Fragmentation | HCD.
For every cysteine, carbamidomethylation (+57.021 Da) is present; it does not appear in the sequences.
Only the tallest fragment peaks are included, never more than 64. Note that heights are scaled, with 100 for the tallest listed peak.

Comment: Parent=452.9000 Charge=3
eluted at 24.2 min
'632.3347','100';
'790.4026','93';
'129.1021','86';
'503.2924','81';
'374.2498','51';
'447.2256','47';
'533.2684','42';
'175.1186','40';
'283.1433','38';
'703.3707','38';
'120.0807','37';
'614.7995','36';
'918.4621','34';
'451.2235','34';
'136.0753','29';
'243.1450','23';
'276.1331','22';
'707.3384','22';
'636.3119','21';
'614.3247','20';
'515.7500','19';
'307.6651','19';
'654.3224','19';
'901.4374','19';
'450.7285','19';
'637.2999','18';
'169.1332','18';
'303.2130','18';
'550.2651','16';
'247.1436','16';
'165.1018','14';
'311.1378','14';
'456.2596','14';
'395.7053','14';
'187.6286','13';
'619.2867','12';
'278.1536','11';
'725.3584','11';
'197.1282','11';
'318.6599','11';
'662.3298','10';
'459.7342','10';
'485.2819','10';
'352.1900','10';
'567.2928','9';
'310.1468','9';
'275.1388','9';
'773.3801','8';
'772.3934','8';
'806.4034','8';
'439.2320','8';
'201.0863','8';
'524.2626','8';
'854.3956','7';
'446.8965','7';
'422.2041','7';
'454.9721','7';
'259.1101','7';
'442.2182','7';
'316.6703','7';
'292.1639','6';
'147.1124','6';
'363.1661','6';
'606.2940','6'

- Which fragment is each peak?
  y1 +R at 175.1186, y2 +K at 303.2130, y3 +A at 374.2498, y3 2+ at 187.6286, y4 +E at 503.2924, y5 +E at 632.3347, y5 2+ at 316.6703, y6 +A at 703.3707, y6 2+ at 352.1900, y7 +S at 790.4026, y7 2+ at 395.7053, y8 +Q at 918.4621, y8 2+ at 459.7342, y9 2+ +F at 533.2684, y10 2+ +Y at 614.7995, b2 +KY at 292.1639, b3 +F at 439.2320, b4 +Q at 567.2928, b5 +S at 654.3224, b6 +A at 725.3584, b7 +E at 854.3956, y4-H2O at 485.2819, y4-H2O 2+ at 243.1450, y5-H2O at 614.3247, y5-H2O 2+ at 307.6651, y7-H2O at 772.3934, y7-NH3 at 773.3801, y8-NH3 at 901.4374, y8-H2O 2+ at 450.7285, y8-NH3 2+ at 451.2235, y9-H2O 2+ at 524.2626, b2-NH3 at 275.1388, b3-NH3 at 422.2041, b4-NH3 at 550.2651, b5-H2O at 636.3119, b5-NH3 at 637.2999, b5-H2O 2+ at 318.6599, prec-H2O 3+ at 446.8965, prec-NH3 3+ at 447.2256, int(AE) at 201.0863, int(FQ) at 276.1331, int(YF-CO) at 283.1433, int(YF) at 311.1378, int(FQS) at 363.1661, imm F at 120.0807, imm Y at 136.0753

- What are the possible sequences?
  KYFQSAEEAKR
Certainty: 0.99
Competing matches: none

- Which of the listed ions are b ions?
  b2, b3, b4, b5, b6 and b7.

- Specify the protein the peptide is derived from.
  tRNA (adenine(37)-N6)-methyltransferase (TRMO, Q9BU70), residues 363 to 373.

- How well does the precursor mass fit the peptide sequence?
  Error -3.8 ppm vs. calculated m/z 452.9017.